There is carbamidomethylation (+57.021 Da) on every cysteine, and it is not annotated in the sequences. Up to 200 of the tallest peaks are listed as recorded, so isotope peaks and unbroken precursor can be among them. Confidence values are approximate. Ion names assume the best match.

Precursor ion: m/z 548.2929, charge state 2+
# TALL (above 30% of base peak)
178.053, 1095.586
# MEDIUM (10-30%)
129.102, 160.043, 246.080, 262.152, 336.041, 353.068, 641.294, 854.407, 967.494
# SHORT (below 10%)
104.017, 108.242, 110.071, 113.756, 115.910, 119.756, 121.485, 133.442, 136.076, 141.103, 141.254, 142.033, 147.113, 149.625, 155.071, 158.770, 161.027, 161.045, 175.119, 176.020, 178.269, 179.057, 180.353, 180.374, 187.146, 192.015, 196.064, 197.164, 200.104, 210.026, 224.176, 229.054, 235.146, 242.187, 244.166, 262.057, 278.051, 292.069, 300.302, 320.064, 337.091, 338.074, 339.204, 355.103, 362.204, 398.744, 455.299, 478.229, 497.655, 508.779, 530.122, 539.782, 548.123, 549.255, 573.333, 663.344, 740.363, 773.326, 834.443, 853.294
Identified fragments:
y1 +R	175.119
y2 +S	262.152
y4 +TD	478.229
y5 +Y	641.294
y6 +V	740.363
y7 +N	854.407
y8 +L	967.494
b2 +KL	242.187
b4 +NV	455.299
b7 +YTD	834.443
b2-H2O	224.176
b3-NH3	339.204
precursor-NH3^2+	539.782
precursor	1095.586
immonium Y	136.076
Possible sequences:
- KLNVYTDSR, 99%
Chemical formula: C47H78N14O16; Error: -0.7 ppm; Share of listed intensity explained: 48%; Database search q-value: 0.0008; Observed mass: 1094.571 Da; Residues whose order the peaks leave open: T6-D7

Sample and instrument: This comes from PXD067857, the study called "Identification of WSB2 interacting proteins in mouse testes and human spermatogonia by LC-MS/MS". The study's record names Homo sapiens and Mus musculus. Conditions of this sample: material: spermatogonia cell line lysate; treatment: anti-WSB2 pull-down. The protease here was trypsin. Acquired on Orbitrap Fusion Lumos. Note that fragments of known charge are reported as if singly charged.